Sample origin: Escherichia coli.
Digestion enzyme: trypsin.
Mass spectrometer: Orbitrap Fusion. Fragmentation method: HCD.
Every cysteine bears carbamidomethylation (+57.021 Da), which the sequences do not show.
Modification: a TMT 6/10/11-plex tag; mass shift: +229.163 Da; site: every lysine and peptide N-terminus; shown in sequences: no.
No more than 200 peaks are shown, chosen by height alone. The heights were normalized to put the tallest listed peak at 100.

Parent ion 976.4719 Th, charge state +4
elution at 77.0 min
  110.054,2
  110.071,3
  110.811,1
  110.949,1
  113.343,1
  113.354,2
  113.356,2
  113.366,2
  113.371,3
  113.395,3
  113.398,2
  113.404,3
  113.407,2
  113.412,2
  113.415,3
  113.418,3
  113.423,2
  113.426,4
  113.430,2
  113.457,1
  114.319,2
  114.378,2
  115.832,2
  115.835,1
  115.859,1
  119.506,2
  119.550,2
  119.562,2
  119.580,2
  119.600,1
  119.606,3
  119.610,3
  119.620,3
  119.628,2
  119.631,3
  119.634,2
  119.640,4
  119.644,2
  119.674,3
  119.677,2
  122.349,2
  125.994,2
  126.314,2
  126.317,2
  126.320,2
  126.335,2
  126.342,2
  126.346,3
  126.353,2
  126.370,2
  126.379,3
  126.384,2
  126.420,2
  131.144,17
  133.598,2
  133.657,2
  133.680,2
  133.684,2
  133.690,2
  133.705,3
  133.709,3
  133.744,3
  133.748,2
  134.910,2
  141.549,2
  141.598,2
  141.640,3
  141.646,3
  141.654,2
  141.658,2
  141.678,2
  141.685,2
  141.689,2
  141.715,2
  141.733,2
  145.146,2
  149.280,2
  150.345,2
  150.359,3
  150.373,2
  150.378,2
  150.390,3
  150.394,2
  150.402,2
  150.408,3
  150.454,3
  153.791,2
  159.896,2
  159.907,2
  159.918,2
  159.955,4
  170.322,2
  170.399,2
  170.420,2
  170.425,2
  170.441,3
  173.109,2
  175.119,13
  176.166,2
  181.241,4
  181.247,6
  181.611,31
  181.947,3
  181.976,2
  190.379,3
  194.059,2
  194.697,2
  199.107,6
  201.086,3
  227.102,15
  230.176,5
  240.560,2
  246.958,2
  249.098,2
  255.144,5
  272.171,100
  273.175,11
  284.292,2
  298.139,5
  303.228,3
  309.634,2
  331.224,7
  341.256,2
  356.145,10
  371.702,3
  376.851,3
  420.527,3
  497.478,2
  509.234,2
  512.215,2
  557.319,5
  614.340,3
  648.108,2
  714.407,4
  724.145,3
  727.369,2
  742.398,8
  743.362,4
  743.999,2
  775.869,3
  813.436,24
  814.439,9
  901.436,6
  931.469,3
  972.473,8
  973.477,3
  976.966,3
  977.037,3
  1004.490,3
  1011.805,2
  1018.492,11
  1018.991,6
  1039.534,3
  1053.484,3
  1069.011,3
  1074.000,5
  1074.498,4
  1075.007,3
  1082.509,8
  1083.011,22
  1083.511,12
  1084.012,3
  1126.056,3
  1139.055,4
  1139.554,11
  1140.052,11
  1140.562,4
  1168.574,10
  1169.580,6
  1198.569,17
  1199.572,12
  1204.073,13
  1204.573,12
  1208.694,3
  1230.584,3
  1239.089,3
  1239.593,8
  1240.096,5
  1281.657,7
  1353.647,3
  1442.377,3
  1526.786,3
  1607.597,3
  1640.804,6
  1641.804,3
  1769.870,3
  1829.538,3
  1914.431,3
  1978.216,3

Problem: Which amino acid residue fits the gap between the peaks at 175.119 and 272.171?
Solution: The gap is 97.052, which matches proline (P), residue mass 97.053.

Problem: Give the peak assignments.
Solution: 110.07 (immonium H), 131.14 (tag reporter), 175.12 (y1), 199.11 (internal PE-CO), 201.09 (internal EA), 227.10 (internal PE), 255.14 (y2-NH3), 272.17 (y2), 273.18 (y2 iso1), 298.14 (internal APE), 303.23 (a1), 331.22 (b1), 356.15 (internal PEE), 509.23 (internal HEEI), 557.32 (b3), 614.34 (b4), 742.40 (b5), 743.36 (y6), 813.44 (b6), 814.44 (b6 iso1), 901.44 (y8), 972.47 (y9), 973.48 (y9 iso1), 1039.53 (b8), 1074.00 (b17-NH3(2+)), 1074.50 (b17-NH3(2+) iso1), 1075.01 (b17-NH3(2+) iso2), 1082.51 (b17(2+)), 1139.06 (b18(2+)), 1139.55 (b18(2+) iso1), 1140.05 (b18(2+) iso2), 1140.56 (b18(2+) iso3), 1168.57 (b9), 1169.58 (b9 iso1), 1198.57 (y11), 1199.57 (y11 iso1), 1230.58 (b20-NH3(2+)), 1239.09 (b20(2+)), 1239.59 (b20(2+) iso1), 1240.10 (b20(2+) iso2), 1281.66 (b10), 1640.80 (b13), 1641.80 (b13 iso1)

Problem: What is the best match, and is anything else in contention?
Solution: TPEGQAPEEIIMDQHEEIEAVEPEASAEQVDPR
Match probability: 0.99

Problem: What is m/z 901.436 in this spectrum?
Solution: The peak at m/z 901.436 belongs to y8, i.e. the last 8 residues (SAEQVDPR), charge 1+.